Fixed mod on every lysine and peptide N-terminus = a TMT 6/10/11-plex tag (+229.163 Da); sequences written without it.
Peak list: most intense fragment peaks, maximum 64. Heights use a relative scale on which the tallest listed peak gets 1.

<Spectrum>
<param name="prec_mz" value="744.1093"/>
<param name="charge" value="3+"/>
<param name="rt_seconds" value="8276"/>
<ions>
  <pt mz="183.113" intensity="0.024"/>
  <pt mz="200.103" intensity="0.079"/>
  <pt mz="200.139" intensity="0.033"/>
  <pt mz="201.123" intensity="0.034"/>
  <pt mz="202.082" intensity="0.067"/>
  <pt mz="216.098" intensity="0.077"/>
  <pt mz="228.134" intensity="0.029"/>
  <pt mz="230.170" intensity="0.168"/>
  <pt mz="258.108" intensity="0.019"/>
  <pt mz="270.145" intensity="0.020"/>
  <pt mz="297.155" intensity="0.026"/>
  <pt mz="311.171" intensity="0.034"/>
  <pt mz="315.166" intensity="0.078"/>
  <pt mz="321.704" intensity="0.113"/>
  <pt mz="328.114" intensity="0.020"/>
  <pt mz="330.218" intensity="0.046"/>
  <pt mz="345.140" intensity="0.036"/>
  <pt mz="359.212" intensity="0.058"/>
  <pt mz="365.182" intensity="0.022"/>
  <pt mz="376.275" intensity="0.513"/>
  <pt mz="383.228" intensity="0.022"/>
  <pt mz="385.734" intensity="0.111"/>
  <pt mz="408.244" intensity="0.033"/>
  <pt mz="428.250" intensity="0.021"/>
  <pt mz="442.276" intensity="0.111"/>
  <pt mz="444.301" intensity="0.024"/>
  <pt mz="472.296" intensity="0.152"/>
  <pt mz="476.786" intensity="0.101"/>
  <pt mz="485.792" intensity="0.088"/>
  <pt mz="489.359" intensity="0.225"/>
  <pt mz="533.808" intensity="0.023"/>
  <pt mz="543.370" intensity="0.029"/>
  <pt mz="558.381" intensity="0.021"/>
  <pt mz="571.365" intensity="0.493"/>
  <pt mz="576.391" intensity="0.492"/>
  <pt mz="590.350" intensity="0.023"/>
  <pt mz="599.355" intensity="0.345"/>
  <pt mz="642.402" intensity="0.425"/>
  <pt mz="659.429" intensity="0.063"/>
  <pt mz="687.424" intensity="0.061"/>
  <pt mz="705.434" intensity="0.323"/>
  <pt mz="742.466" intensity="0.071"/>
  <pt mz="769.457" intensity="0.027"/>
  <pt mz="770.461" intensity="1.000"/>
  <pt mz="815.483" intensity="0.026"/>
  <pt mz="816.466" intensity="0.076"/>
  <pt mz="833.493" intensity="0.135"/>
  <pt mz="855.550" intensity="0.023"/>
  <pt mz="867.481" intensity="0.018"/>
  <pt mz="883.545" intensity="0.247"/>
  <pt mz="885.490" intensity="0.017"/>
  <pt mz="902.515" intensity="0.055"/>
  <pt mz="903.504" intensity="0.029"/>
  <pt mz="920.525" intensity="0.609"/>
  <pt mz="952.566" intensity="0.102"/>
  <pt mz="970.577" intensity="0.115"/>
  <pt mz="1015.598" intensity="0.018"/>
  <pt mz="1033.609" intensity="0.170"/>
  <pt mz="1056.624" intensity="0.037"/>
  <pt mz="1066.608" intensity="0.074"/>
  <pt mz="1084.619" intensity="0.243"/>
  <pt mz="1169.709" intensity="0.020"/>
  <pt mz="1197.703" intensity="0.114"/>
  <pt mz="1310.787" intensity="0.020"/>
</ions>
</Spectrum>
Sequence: ELVAQISNLISQESLK, probability 99%
Chemical formula: C93[13C]8H174N22[15N]2O31
Theoretical neutral mass: 2229.2986 Da
Intensity explained: 85%
Source protein: Protein amnionless (Amnionless, Q9VPN2)
Position in protein: 264-279
Organism: Drosophila melanogaster
Observed mass: 2229.306 Da
Order taken from the database: none
Peak assignments: [(183.113, "IS-H2O internal"), (200.103, "AQ internal"), (200.139, "NL-CO internal"), (201.123, "IS internal"), (202.082, "SN internal"), (216.098, "SQ internal"), (228.134, "NL internal"), (230.170, "cleaved tag"), (258.108, "QE internal"), (297.155, "ISN-H2O internal"), (315.166, "ISN internal"), (345.140, "SQE internal"), (359.212, "b1"), (376.275, "y1"), (408.244, "y5-H2O++"), (428.250, "ISNL internal"), (444.301, "a2"), (472.296, "b2"), (489.359, "y2"), (543.370, "a3"), (558.381, "y3-H2O"), (571.365, "b3"), (576.391, "y3"), (642.402, "b4"), (687.424, "y4-H2O"), (705.434, "y4"), (742.466, "a5"), (770.461, "b5"), (815.483, "y5-H2O"), (816.466, "y5-NH3"), (833.493, "y5"), (855.550, "a6"), (883.545, "b6"), (902.515, "y6-H2O"), (903.504, "y6-NH3"), (920.525, "y6"), (952.566, "b7-H2O"), (970.577, "b7"), (1015.598, "y7-H2O"), (1033.609, "y7"), (1056.624, "a8"), (1066.608, "b8-H2O"), (1084.619, "b8"), (1169.709, "a9"), (1197.703, "b9"), (1310.787, "b10")]

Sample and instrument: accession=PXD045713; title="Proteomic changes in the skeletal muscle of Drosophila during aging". Species of origin: Drosophila melanogaster. Sample details: run type: fraction series; strain: w1118; material: thorax (skeletal muscle), male; mixed conditions: age 1 week and 8 weeks; fraction: 15. Digestion of the proteins employed trypsin. Instrument and fragmentation method: Orbitrap Fusion, HCD.